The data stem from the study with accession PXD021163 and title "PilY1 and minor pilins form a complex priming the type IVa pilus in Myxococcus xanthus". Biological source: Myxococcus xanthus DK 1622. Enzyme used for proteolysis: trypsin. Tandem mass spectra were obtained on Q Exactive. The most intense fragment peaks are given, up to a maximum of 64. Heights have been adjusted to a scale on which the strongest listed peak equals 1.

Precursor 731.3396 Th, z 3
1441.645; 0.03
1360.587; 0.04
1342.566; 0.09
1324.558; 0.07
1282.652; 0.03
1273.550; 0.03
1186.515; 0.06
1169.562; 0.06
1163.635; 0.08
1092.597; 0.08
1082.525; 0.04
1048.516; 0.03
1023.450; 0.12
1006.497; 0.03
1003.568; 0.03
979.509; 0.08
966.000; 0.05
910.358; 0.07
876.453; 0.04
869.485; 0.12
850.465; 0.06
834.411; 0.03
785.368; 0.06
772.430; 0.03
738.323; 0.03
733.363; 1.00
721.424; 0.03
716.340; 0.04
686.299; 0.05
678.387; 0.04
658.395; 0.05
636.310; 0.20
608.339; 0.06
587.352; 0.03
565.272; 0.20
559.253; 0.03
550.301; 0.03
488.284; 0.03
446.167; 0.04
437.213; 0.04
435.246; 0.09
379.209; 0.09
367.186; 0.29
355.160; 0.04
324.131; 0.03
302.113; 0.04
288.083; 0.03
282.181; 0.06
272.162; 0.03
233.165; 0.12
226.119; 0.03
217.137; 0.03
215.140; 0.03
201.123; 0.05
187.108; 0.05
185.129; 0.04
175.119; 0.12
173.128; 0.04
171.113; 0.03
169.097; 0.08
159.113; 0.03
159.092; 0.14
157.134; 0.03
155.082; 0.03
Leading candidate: GDDWLADHIYSSVPAGEFGR [99%]
Mods: none | Formula: C98H138N26O32 | Calculated mass: 2190.9970 Da | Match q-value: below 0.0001 | Source protein: 2-isopropylmalate synthase (MXAN_1284, Q1DCT2) | Residues: 337-356 | Measured neutral mass: 2190.997 Da
Marked peaks: 157.134 is int LA-CO, 159.092 is W immonium, 159.113 is int SV-CO, 169.097 is int PA, 175.119 is y1, 185.129 is int LA, 187.108 is int SV, 226.119 is int PAG, 288.083 is b3, 302.113 is int DW, 324.131 is int ADH, 355.160 is int PAGE, 367.186 is y7²⁺, 379.209 is y3, 437.213 is int LADH, 559.253 is int PAGEFG, 565.272 is y5, 636.310 is y6, 716.340 is y7-NH3, 733.363 is y7, 1006.497 is y10, 1023.450 is b9, 1169.562 is y11, 1186.515 is b10, 1273.550 is b11, 1282.652 is y12, 1342.566 is b12-H2O, 1360.587 is b12, 1441.645 is b13-H2O